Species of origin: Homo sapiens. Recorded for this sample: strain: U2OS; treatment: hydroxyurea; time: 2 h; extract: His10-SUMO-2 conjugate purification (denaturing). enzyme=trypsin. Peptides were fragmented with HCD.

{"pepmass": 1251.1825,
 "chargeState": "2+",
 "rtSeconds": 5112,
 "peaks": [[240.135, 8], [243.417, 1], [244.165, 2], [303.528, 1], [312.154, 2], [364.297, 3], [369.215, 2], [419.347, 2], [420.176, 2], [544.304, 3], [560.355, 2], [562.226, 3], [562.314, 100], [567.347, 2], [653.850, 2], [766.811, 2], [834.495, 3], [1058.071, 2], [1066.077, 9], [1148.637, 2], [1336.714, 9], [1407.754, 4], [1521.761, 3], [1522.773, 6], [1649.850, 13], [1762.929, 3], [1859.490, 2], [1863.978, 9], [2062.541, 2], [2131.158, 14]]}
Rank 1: GTVLPVATIQNASTAMLMAASVARK
Estimated confidence: fairly high
Alternative assignments: none found
Modifications: none
Chemical formula: C107H189N31O33S2
Calculated mass: 2500.3505 Da
Error: -0.0 ppm
Explained intensity: 38%
Cleavages seen: 10 of 24
Protein's organism: Homo sapiens
Interpreted peaks: {"y(5)": 560.355, "y(11)": 1148.637, "y(13)": 1336.714, "y(14)": 1407.754, "y(15)": 1521.761, "y(16)": 1649.850, "y(17)": 1762.929, "y(18)": 1863.978, "y(21)": 2131.158, "y(21)^2": 1066.077, "b(6)": 567.347, "b(3)-H2O": 240.135, "b(9)-H2O": 834.495, "internal PVAT": 369.215}